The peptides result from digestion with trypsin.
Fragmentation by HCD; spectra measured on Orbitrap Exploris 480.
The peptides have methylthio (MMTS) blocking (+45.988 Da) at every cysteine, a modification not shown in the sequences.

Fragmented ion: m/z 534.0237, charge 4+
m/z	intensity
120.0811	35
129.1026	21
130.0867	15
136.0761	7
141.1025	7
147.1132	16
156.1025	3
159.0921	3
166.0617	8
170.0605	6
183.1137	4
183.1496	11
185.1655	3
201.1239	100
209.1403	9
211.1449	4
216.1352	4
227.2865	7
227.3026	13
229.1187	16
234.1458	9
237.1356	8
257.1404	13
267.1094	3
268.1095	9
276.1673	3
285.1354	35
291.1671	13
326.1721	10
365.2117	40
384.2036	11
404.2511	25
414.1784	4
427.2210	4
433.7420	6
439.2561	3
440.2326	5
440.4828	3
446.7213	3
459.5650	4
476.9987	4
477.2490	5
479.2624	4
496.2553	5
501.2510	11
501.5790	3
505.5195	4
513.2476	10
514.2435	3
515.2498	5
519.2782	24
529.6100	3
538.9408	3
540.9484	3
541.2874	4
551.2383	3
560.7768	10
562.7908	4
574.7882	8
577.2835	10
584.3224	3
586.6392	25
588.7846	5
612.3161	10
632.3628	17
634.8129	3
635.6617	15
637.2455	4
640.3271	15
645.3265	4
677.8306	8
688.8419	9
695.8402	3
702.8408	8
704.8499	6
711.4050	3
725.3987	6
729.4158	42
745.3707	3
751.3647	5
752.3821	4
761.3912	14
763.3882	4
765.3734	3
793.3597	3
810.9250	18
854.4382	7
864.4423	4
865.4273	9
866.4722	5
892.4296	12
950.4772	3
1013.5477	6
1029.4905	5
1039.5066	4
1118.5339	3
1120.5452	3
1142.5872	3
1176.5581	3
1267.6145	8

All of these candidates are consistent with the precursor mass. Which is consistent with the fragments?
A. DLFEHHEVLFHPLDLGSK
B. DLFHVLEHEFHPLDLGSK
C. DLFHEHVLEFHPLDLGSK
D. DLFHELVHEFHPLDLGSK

DLFHVLEHEFHPLDLGSK, choice B. Matched b and y ions: 24 for A, 36 for B, 29 for C and 32 for D.

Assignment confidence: very strong, 99%
Peak identities:
y1: 147.1132
y2: 234.1458
y3: 291.1671
y4: 404.2511
y5: 519.2782
y6: 632.3628
y7: 729.4158
y7 2+: 365.2117
y8: 866.4722
y8 2+: 433.7420
y9: 1013.5477
y10: 1142.5872
y11 2+: 640.3271
y11 3+: 427.2210
y12 2+: 704.8499
y13 2+: 761.3912
y14 2+: 810.9250
y14 3+: 540.9484
y15 3+: 586.6392
y15 4+: 440.2326
y16 3+: 635.6617
y16 4+: 476.9987
b2: 229.1187
b4: 513.2476
b5: 612.3161
b6: 725.3987
b7: 854.4382
b8 2+: 496.2553
b9: 1120.5452
b9 2+: 560.7768
b10: 1267.6145
b11 2+: 702.8408
b12 2+: 751.3647
b12 3+: 501.2510
b13 3+: 538.9408
b14 2+: 865.4273
b14 3+: 577.2835
b16 2+: 950.4772
y1-H2O: 129.1026
y1-NH3: 130.0867
y2-H2O: 216.1352
y7-H2O: 711.4050
y10-H2O 2+: 562.7908
y12-H2O 2+: 695.8402
y13-H2O 2+: 752.3821
a2: 201.1239
a5: 584.3224
internal PL-CO: 183.1496
internal HV-CO: 209.1403
internal PL: 211.1449
internal HV: 237.1356
internal FH-CO: 257.1404
internal EH: 267.1094
internal FH: 285.1354
internal PLD: 326.1721
internal FHV: 384.2036
internal HEF: 414.1784
internal PLDL: 439.2561
internal HVLE: 479.2624
internal HEFH: 551.2383
immonium F: 120.0811
y15 4+ 13C: 440.4828
y16 4+ 13C: 477.2490
y14 3+ 13C: 541.2874